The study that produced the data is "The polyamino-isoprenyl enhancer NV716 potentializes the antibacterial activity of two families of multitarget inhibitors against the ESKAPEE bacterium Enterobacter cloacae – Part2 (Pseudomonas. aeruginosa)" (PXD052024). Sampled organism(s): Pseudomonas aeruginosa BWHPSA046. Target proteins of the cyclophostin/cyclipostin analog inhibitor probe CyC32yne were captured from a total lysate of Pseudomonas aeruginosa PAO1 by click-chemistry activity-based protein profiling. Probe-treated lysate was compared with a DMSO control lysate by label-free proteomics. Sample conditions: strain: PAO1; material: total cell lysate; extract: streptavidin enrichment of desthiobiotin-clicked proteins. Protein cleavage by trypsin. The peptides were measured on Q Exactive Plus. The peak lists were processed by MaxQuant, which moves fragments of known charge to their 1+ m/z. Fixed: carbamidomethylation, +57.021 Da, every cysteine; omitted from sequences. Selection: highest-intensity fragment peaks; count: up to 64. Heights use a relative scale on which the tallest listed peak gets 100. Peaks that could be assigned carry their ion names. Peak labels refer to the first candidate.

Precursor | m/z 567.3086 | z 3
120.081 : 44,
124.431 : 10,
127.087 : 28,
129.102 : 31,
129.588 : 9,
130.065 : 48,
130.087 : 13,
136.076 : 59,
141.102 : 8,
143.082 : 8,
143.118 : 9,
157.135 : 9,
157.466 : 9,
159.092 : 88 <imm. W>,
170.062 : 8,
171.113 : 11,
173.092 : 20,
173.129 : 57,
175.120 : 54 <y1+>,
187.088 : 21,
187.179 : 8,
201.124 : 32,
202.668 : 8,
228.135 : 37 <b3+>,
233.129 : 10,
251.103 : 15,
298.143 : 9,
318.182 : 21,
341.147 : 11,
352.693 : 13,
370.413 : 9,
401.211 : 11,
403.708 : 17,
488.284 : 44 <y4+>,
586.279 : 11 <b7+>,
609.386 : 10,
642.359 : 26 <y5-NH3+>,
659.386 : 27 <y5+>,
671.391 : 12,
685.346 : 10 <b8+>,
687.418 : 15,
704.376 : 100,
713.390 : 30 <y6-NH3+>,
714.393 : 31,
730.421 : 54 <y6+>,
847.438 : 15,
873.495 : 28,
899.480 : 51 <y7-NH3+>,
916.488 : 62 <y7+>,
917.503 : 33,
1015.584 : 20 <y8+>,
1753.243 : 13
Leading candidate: AGVAADTVVWAK[Carbamyl]ELAR
Confidence: probable
Could also be: -
PTMs: carbamylation on K12 | Chemical formula: C75H122N22O23 | Calculated mass: 1698.9053 Da | Share of listed intensity explained: 38% | Cleavages seen: 8 of 15 | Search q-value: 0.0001 | Observed mass: 1698.904 Da | Order not fixed by the main ion series: A1-V3, A4-T7, E13-A15